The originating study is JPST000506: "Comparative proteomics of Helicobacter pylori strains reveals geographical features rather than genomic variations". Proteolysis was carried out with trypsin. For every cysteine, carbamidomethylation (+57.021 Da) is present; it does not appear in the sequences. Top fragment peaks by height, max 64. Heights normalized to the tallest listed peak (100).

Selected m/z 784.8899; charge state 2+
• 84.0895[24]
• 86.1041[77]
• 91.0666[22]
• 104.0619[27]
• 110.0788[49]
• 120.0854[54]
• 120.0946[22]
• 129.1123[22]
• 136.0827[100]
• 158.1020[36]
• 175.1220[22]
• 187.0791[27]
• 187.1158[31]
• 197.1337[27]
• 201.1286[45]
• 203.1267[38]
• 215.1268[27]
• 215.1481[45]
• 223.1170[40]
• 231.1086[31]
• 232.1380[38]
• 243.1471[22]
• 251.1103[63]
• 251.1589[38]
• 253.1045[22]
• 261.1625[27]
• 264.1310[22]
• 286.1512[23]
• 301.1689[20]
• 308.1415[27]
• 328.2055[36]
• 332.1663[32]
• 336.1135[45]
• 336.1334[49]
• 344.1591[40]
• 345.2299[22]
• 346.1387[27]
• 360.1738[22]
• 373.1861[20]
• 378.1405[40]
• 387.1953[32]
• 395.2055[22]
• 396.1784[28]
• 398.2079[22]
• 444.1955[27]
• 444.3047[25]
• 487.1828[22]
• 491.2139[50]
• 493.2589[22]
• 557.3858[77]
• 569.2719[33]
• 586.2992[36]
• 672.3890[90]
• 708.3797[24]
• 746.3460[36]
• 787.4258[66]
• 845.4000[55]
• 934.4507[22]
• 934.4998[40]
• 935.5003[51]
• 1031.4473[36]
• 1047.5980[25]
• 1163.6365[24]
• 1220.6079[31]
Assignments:
ion	m/z
y1	175.1220
y2	232.1380
y3	345.2299
y4	444.3047
y5	557.3858
y6	672.3890
y7	787.4258
y8	934.4998
y9	1047.5980
b2	187.1158
y3-NH3	328.2055
b3-H2O	332.1663
internal FDD	378.1405
internal DLFD	491.2139
imm(F)	120.0854
imm(R)	129.1123
Possible identities:
1. VSYGDLFDDIVLGR | 99%
Monoisotopic mass: 1567.7882 Da; Matched intensity: 29%; Bonds covered: 10 of 13; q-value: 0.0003; Measured neutral mass: 1567.765 Da; Order taken from the database: V1-S2, Y3-D5